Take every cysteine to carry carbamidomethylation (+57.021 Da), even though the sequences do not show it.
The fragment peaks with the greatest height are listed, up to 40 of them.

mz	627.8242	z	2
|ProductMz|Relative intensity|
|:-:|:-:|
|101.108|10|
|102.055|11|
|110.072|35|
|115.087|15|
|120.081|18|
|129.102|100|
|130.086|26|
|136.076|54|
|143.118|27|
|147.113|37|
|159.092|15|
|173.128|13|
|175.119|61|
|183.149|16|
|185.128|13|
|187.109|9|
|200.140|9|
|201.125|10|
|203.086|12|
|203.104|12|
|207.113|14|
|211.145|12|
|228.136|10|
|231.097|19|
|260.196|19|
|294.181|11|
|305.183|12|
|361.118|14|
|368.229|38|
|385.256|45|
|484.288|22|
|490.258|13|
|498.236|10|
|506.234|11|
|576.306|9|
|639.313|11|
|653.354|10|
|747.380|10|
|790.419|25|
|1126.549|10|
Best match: KCEALTYELK
Conf.: 90%
Next best: none found
Elemental formula: C55H91N13O18S
Calculated mass: 1253.6326 Da
Mass error: +1.0 ppm
Share of listed intensity explained: 36%
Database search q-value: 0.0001
Protein's organism: Neurospora crassa
Matched peaks: 129.10 y1-H2O, 136.08 Y immonium, 147.11 y1, 130.09 y1-NH3, 260.20 y2, 361.12 CEA internal, 102.06 E immonium, 101.11 a1, 653.35 y5, 1126.55 y9, 498.24 b8^2

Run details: Biological source: Neurospora crassa. Experimental condition: strain: FGSC 2489; genotype: wild type; medium: Vogel's salts, pre-grown on 2% sucrose; treatment: glucomannodextrins; dose: 2 mM; time: 2 minute. For digestion, trypsin was used. Source instrument: Q Exactive.